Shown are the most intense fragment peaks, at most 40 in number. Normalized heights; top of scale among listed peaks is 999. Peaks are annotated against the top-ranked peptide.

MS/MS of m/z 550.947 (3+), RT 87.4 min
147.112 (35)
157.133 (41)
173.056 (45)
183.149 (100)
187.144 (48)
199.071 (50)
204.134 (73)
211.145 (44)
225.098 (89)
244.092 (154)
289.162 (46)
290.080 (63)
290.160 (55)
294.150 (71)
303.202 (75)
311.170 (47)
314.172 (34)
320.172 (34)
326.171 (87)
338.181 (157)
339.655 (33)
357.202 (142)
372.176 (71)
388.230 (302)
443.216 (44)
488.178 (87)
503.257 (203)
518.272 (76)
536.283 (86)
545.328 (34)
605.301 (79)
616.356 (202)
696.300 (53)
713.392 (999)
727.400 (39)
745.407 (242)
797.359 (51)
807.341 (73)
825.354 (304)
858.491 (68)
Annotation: 183.15 int IP-28; 211.15 int IP; 225.10 b2; 289.16 y3; 290.08 int C(+57.02)E; 320.17 b3-18; 326.17 int PLD; 338.18 b3; 339.66 b6-18^2; 357.20 y7^2; 388.23 y4; 488.18 int PTC(+57.02)E; 503.26 y5; 518.27 b5-18; 536.28 b5; 713.39 y7; 797.36 a7; 807.34 b7-18; 825.35 b7
Sequence: HSIPTC(+57.02)EIPLDVGGR (very high)
Mods: carbamidomethylation on C6; Molecular formula: C70H115N21O23S; Calculated monoisotopic mass: 1649.8195 Da; Bonds covered: 8 of 14; Protein's organism: Bdellovibrio bacteriovorus; Precursor neutral mass: 1649.819 Da; Stretches of unproven order: H1-S2, P4-T5, C6-E7, P9-L10, G13-R15

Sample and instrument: The study tests whether the histone-fold protein Bd0055 is an abundant chromatin component in the predatory bacterium Bdellovibrio bacteriovorus. Label-free proteomics was done on whole cell extracts of attack-phase cells and on sucrose-gradient fractions (soluble top fraction versus nucleoid fraction) to measure protein abundance and nucleoid enrichment. This deposit holds whole cell extract runs and top-fraction runs, each in duplicate. Recorded for this sample: organism: Bdellovibrio bacteriovorus; material: cells; extract: whole cell extract; method: Q Exactive, HCD, 120 min gradient. Proteolytic enzyme: trypsin. Fragmentation mode: HCD.